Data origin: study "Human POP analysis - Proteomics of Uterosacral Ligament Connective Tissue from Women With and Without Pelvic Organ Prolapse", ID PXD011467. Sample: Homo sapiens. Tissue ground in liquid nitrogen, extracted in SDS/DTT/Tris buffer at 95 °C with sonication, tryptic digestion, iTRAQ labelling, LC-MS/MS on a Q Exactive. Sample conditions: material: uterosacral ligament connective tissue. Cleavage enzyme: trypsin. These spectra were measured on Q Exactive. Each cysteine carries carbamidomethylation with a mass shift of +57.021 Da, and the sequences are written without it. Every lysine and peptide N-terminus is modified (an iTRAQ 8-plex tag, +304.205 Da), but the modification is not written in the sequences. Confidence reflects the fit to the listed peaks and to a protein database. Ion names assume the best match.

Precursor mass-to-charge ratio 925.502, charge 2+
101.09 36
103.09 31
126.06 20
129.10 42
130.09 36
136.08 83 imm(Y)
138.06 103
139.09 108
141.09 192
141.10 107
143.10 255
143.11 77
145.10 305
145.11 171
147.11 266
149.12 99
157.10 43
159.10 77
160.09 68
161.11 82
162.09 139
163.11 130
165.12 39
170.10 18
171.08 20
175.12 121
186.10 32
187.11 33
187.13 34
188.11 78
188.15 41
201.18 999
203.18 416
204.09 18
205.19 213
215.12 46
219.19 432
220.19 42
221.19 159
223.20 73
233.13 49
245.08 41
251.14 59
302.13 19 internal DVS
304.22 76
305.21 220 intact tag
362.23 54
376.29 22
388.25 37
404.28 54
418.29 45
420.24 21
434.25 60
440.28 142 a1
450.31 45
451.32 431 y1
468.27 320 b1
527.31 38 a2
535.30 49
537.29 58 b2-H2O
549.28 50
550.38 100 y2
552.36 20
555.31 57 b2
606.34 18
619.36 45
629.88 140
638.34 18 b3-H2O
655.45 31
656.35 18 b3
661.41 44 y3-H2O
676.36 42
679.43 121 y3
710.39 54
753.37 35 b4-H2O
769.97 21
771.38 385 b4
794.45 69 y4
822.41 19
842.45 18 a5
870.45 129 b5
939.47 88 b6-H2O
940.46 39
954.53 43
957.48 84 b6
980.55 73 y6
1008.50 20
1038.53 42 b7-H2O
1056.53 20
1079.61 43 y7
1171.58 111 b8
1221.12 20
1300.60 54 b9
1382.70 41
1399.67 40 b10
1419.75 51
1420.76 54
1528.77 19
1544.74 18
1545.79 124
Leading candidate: YSTDVSVDEVK
Confidence: secure, 99%
Runners-up: none close
Elemental formula: C67[13C]14H132N18[15N]2O28 | Matched intensity: 30% | Backbone bonds with an ion: 10 of 10 | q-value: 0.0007 | Precursor neutral mass: 1848.989 Da